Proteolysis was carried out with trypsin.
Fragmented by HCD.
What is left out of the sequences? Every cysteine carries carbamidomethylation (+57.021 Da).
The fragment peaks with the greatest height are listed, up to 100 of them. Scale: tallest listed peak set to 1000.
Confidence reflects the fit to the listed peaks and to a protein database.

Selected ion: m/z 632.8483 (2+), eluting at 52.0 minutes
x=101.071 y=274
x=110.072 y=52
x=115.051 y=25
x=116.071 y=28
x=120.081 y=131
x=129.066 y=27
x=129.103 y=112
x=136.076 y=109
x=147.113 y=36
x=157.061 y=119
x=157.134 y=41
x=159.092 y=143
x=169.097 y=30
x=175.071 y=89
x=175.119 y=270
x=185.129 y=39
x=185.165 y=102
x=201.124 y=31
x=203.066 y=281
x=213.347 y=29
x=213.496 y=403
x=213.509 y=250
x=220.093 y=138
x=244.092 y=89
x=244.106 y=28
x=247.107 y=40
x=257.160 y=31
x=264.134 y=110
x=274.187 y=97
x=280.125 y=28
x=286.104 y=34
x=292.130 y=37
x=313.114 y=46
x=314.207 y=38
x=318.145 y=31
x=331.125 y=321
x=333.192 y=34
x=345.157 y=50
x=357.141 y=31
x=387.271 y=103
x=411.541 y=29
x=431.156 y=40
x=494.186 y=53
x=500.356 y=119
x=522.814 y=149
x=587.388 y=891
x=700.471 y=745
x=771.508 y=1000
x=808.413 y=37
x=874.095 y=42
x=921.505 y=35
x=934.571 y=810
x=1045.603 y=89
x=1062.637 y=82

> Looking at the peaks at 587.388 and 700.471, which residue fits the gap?
They sit 113.083 apart, and that matches leucine or isoleucine (L/I) (residue mass 113.084).

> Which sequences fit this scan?
SDQYAISLIVR
Reliability: high, 99%

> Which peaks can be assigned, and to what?
175.119 y1, 274.187 y2, 387.271 y3, 500.356 y4, 587.388 y5, 700.471 y6, 771.508 y7, 934.571 y8, 1062.637 y9, 203.066 b2, 331.125 b3, 494.186 b4, 257.160 y2-NH3, 1045.603 y9-NH3, 522.814 y9-H2O²⁺, 313.114 b3-H2O, 175.071 a2, 157.134 internal-AI-CO, 185.129 internal-AI, 201.124 internal-IS, 244.092 internal-DQ, 264.134 internal-QY-CO, 292.130 internal-QY, 314.207 internal-ISL, 101.071 imm(Q), 136.076 imm(Y)